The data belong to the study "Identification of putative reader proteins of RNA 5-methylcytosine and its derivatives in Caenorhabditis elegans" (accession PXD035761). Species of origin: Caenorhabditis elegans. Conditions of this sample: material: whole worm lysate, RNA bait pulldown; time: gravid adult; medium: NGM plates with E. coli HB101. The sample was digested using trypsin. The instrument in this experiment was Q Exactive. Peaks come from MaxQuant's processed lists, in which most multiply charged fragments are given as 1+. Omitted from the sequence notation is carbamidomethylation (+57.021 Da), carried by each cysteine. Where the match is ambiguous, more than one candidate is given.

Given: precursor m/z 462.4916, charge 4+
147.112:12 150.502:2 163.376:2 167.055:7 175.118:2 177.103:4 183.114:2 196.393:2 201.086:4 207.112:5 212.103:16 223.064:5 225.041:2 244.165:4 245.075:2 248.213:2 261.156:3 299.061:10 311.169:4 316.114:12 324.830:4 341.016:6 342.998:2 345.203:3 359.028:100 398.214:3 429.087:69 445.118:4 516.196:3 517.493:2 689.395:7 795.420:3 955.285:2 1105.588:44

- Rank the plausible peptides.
  AEDEALIPNVLFHHNK
Posterior probability: 99%

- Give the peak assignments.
  147.112 -> y1; 201.086 -> b2; 261.156 -> y2; 311.169 -> PNV internal; 316.114 -> b3; 398.214 -> y3; 516.196 -> b5; 795.420 -> y6; 1105.588 -> y9

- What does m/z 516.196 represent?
  For m/z 516.196, the assignment is b5: the first 5 residues (AEDEA), charge 1+.